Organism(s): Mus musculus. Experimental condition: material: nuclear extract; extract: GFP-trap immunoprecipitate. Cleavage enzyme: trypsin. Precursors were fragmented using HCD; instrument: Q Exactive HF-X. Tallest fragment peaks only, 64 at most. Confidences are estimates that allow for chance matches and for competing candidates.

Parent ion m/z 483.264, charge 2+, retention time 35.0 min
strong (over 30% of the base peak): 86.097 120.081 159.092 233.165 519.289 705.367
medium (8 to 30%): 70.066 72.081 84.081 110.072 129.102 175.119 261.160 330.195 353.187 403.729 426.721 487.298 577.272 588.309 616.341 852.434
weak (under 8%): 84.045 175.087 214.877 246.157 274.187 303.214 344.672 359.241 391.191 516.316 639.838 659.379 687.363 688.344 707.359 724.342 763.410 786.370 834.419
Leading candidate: LFWSERK
Match confidence: 0.95
Modifications: none
Formula: C46H68N12O11
Monoisotopic mass: 964.5131 Da
Bonds covered: 4 of 6
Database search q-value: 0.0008
Protein: Pre-mRNA-processing factor 6 (Prpf6, Q91YR7)
Position in protein: 850-856
Taxon: Mus musculus
Observed mass: 964.513 Da
Stretches of unproven order: S4-E5, R6-K7
Peak annotations:
* 84.045 = immonium E-H2O
* 84.081 = immonium K-NH3
* 86.097 = immonium L/I
* 120.081 = immonium F
* 129.102 = y1-H2O
* 159.092 = immonium W
* 233.165 = a2
* 261.160 = b2
* 303.214 = y2
* 344.672 = y5-NH3(2+)
* 353.187 = y5(2+)
* 426.721 = y6(2+)
* 519.289 = y4
* 687.363 = y5-H2O
* 688.344 = y5-NH3
* 705.367 = y5
* 834.419 = y6-H2O
* 852.434 = y6
Likely interfering peptide: TRSKDVFEQLAR/3 at m/z 483.93, with y1 175.119, y2 246.157, y3 359.241, y4 487.298, b5 588.309, y5 616.341, y6 763.410